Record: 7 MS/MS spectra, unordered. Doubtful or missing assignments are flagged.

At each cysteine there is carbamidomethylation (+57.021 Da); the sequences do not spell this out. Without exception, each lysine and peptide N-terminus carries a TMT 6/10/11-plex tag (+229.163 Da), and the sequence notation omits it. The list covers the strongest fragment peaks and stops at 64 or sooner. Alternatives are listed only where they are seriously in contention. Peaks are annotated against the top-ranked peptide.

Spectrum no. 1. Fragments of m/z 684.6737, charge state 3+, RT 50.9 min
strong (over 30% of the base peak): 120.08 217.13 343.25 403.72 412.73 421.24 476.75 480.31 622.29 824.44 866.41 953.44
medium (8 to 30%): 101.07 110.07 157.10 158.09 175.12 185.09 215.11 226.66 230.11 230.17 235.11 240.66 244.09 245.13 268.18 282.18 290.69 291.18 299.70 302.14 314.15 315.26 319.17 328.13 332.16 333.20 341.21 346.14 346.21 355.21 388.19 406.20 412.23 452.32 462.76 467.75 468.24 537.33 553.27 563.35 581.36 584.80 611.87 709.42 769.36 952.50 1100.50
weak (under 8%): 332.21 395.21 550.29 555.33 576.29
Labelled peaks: 175.12 [y1 +R] | 319.17 [y3 +SG] | 406.20 [y4 +S] | 553.27 [y5 +F] | 622.29 [y6 +S[Dehydrated]] | 769.36 [y7 +F] | 866.41 [y8 +P] | 953.44 [y9 +S] | 343.25 [b1 +L] | 480.31 [b2 +H] | 240.66 [b2++] | 581.36 [b3 +T] | 291.18 [b3++] | 709.42 [b4 +Q] | 355.21 [b4++] | 824.44 [b5 +D] | 412.73 [b5++] | 952.50 [b6 +Q] | 476.75 [b6++] | 550.29 [b7++ +F] | 158.09 [y1-NH3] | 215.11 [y2-NH3] | 302.14 [y3-NH3] | 388.19 [y4-H2O] | 563.35 [b3-H2O] | 282.18 [b3-H2O++] | 346.21 [b4-H2O++] | 403.72 [b5-H2O++] | 467.75 [b6-H2O++] | 468.24 [b6-NH3++] | 584.80 [b8-H2O++] | 315.26 [a1] | 452.32 [a2] | 157.10 [internal SP-CO] | 185.09 [internal SP] | 217.13 [internal PF-CO] | 230.11 [internal TQ] | 235.11 [internal FS] | 244.09 [internal QD] | 245.13 [internal PF] | 314.15 [internal PFS[Dehydrated]] | 332.16 [internal FSP] | 101.07 [immonium Q] | 110.07 [immonium H] | 120.08 [immonium F] | 230.17 [intact tag]
Peptide: LHTQDQFSPFS[Dehydrated]FSSGR (0.85)
Theoretical neutral mass: 2051.0064 Da; Share of listed intensity explained: 83%; Bond coverage: 14 of 15; Residues the ladder does not order: S14-G15

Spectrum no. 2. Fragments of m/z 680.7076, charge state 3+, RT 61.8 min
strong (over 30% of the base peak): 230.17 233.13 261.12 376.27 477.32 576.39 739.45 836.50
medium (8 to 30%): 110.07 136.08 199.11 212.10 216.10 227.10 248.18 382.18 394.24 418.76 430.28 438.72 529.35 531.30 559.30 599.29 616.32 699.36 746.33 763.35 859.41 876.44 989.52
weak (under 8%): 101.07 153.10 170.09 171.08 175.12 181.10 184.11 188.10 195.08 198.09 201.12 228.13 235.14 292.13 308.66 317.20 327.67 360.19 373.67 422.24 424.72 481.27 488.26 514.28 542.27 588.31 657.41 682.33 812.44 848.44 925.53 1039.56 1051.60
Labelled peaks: 175.12 [y1 +R] | 616.32 [b3 +EQE] | 763.35 [b4 +M[Oxidation]] | 876.44 [b5 +L] | 989.52 [b6 +L] | 599.29 [b3-NH3] | 699.36 [b4-CH4SO] | 746.33 [b4-NH3] | 812.44 [b5-CH4SO] | 859.41 [b5-NH3] | 925.53 [b6-CH4SO] | 848.44 [a5] | 101.07 [immonium Q] | 230.17 [intact tag]
Peptide: EQEM[Oxidation]LLSTIKCGR at M+1 (0.55)

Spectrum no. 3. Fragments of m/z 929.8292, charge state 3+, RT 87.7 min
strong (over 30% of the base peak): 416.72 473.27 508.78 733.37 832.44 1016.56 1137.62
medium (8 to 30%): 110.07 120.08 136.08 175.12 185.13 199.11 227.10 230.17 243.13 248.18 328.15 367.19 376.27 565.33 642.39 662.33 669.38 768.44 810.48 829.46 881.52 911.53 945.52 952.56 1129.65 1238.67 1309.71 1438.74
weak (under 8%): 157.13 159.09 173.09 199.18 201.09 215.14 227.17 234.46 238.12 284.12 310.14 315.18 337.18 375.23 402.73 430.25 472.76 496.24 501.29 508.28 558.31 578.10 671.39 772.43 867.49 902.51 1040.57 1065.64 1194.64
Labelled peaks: 175.12 [y1 +R] | 375.23 [y3 +SL] | 662.33 [b4] | 733.37 [b5 +A] | 832.44 [b6 +V] | 945.52 [b7 +I] | 1016.56 [b8 +A] | 1129.65 [b9 +L] | 669.38 [b5-CH4SO] | 768.44 [b6-CH4SO] | 881.52 [b7-CH4SO] | 952.56 [b8-CH4SO] | 1065.64 [b9-CH4SO] | 310.14 [internal ETP-H2O] | 328.15 [internal ETP] | 230.17 [intact tag]
Peptide: M[Oxidation]GVEAVIALLEATP[Oxidation]ETPACVVSLR (0.20) / M[Oxidation]GVEAVIALLEATPETP[Oxidation]ACVVSLR (0.20)
The site of the modification is ambiguous.

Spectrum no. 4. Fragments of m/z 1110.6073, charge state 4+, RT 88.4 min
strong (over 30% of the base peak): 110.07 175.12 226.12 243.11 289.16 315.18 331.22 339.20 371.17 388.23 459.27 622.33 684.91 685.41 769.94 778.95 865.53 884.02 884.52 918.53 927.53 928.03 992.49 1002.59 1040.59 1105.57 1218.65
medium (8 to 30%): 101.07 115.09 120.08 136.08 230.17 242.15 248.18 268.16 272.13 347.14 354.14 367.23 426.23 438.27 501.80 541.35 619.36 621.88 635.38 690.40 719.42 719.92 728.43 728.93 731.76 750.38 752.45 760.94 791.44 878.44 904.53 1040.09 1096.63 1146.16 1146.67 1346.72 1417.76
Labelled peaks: 175.12 [y1 +R] | 289.16 [y2 +N] | 388.23 [y3 +V] | 459.27 [y4 +A] | 622.33 [y5 +Y] | 750.38 [y6 +Q] | 878.44 [y7 +Q] | 992.49 [y8 +N] | 1105.57 [y9 +L] | 1218.65 [y10 +L] | 1346.72 [y11 +Q] | 1417.76 [y12 +A] | 331.22 [b1 +T] | 541.35 [b3 +PL] | 752.45 [b5 +PN] | 865.53 [b6 +L] | 1002.59 [b7 +H] | 501.80 [b7++] | 635.38 [b10++ +PGL] | 684.91 [b11++ +V] | 728.43 [b12++ +S] | 778.95 [b13++ +T] | 884.02 [b15++ +PI] | 927.53 [b16++ +S] | 1040.09 [b18++ +PQ] | 1096.63 [b19++ +L] | 1146.16 [b20++ +V] | 272.13 [y2-NH3] | 719.42 [b12-H2O++] | 769.94 [b13-H2O++] | 918.53 [b16-H2O++] | 226.12 [internal PQ] | 242.15 [internal QL] | 243.11 [internal NQ] | 268.16 [internal PGL] | 339.20 [internal PQL] | 347.14 [internal M[Oxidation]AQ] | 367.23 [internal PGLV] | 371.17 [internal NQQ] | 426.23 [internal ISPQ] | 438.27 [internal LPNL] | 101.07 [immonium Q] | 110.07 [immonium H] | 136.08 [immonium Y] | 230.17 [intact tag] | 685.41 [b11++ 13C] | 719.92 [b12-H2O++ 13C] | 728.93 [b12++ 13C] | 884.52 [b15++ 13C] | 928.03 [b16++ 13C] | 1040.59 [b18++ 13C] | 1146.67 [b20++ 13C]
Peptide: TPLPNLHPGLVSTPISPQLVNQQLVM[Oxidation]AQLLNQQYAVNR at M+2 (0.65) / TPLPNLHPGLVSTPISPQLVN[Deamidated]QQLVM[Oxidation]AQLLNQQYAVNR at M+1 (0.20) / TPLPNLHPGLVSTPISPQLVNQ[Deamidated]QLVM[Oxidation]AQLLNQQYAVNR at M+1 (0.05) / TPLPNLHPGLVSTPISPQLVNQQ[Deamidated]LVM[Oxidation]AQLLNQQYAVNR at M+1 (0.05)
Deamidation and a 13C precursor both add about 1 Da.

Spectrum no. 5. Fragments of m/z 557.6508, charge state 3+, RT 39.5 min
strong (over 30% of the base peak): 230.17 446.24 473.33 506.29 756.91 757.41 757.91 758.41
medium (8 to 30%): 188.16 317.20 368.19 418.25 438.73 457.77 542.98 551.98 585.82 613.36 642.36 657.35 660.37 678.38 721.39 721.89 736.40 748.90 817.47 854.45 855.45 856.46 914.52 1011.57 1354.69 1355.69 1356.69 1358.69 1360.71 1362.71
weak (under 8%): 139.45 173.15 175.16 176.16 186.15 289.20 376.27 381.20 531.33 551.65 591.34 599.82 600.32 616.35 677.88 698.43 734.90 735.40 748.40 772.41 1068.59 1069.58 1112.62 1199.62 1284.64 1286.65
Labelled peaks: none made
Peptide: unknown

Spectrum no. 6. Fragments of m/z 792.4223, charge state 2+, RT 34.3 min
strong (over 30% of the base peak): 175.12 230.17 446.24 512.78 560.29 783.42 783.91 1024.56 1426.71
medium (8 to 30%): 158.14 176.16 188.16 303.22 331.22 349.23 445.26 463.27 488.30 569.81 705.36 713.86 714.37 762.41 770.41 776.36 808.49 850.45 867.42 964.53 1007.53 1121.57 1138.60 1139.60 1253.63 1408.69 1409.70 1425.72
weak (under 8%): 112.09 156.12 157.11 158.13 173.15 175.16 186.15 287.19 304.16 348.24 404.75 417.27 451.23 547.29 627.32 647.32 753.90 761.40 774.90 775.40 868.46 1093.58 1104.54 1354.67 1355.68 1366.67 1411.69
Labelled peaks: 175.12 [y1 +R] | 304.16 [y2 +E] | 451.23 [y3 +F] | 808.49 [y4 +K] | 404.75 [y4++] | 1024.56 [y6 +SE] | 512.78 [y6++] | 1138.60 [y7 +N] | 569.81 [y7++] | 1253.63 [y8 +N[Deamidated]] | 627.32 [y8++] | 331.22 [b1 +T] | 446.24 [b2 +N[Deamidated]] | 560.29 [b3 +N] | 647.32 [b4 +S] | 776.36 [b5 +E] | 705.36 [b8++ +KFE] | 157.11 [y1-H2O] | 1007.53 [y6-NH3] | 1121.57 [y7-NH3] | 303.22 [a1] | 783.42 [precursor-H2O++] | 783.91 [precursor-NH3++] | 112.09 [immonium R-NH3] | 230.17 [intact tag] | 1139.60 [y7 13C]
Peptide: TN[Deamidated]NSEKFER (0.65) / TNN[Deamidated]SEKFER (0.30)
The site of the modification is ambiguous.

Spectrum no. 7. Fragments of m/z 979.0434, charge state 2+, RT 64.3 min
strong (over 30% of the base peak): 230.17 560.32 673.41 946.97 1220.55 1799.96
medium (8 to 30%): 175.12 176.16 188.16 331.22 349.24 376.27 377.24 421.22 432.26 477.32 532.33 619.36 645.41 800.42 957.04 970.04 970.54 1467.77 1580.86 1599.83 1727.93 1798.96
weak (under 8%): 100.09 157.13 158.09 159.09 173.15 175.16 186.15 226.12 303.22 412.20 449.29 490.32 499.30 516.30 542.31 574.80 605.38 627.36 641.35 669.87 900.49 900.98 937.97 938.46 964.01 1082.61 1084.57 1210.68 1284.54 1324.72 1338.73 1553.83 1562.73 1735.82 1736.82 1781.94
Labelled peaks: 376.27 [y1 +K] | 477.32 [y2 +T] | 1082.61 [y7] | 1210.68 [y8 +Q] | 1338.73 [y9 +Q] | 669.87 [y9++] | 1467.77 [y10 +E] | 1580.86 [y11 +L] | 377.24 [b1 +F] | 490.32 [b2 +L] | 619.36 [b3 +E] | 349.24 [a1] | 970.04 [precursor-H2O++] | 970.54 [precursor-NH3++] | 230.17 [intact tag]
Peptide: FLEQQNQVLETK, carrying a sodium ion in place of a proton (+21.982 Da) at an undetermined site (0.75)

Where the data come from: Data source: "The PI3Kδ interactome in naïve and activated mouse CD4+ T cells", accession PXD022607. Material from Mus musculus was analysed. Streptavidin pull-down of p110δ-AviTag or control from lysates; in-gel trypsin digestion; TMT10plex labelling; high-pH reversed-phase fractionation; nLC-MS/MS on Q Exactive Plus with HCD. Sample details: material: CD4+ T cell blasts; extract: streptavidin affinity purification; mixed: p110δ-AviTag vs control pull-down, unstimulated vs TCR-stimulated. Digestion of the proteins employed trypsin. Setup: Q Exactive Plus, HCD.